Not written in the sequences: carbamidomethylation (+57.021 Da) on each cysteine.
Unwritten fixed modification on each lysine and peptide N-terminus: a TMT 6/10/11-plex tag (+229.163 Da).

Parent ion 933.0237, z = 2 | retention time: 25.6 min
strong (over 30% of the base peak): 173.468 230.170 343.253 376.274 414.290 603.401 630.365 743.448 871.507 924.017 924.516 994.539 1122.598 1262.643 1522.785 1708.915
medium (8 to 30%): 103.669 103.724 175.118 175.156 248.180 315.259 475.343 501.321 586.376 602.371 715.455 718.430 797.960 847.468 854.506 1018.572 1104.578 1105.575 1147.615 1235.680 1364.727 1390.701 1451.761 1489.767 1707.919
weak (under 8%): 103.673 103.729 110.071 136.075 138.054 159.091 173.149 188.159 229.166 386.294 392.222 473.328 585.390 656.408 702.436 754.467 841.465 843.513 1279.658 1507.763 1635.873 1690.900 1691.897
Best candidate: LASEIQFEDQVK, almost certain, 99%
Mods: only the fixed ones
Theoretical neutral mass: 1864.0348 Da
Mass error: -1.0 ppm
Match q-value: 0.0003
From protein: Uncharacterized protein (CTHT_0017340, G0S2I4)
Residues: 72-83
Taxon: Chaetomium thermophilum
Peak annotations: 230.170 is tag ion; 315.259 is a1; 343.253 is b1; 376.274 is y1; 386.294 is a2; 414.290 is b2; 473.328 is a3; 475.343 is y2; 501.321 is b3; 585.390 is y3-18; 586.376 is y3-17; 602.371 is a4; 603.401 is y3; 630.365 is b4; 715.455 is a5; 718.430 is y4; 743.448 is b5; 843.513 is a6; 847.468 is y5; 871.507 is b6; 924.017 is p-18^2+; 924.516 is p-17^2+; 994.539 is y6; 1018.572 is b7; 1104.578 is y7-18; 1105.575 is y7-17; 1122.598 is y7; 1147.615 is b8; 1235.680 is y8; 1262.643 is b9; 1364.727 is y9; 1390.701 is b10; 1451.761 is y10; 1489.767 is b11; 1522.785 is y11

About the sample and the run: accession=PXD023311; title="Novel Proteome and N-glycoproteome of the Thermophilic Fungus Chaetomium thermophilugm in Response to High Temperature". Species sampled: Thermochaetoides thermophila. Sample details: strain: CGMCC 3.17990; material: mycelium; medium: CCM medium; time: 3 days growth; temperature: 30, 50 and 55 °C mixed in one TMT set; fraction: 11. The sample was digested using trypsin. How were the spectra acquired? On Q Exactive Plus, using HCD.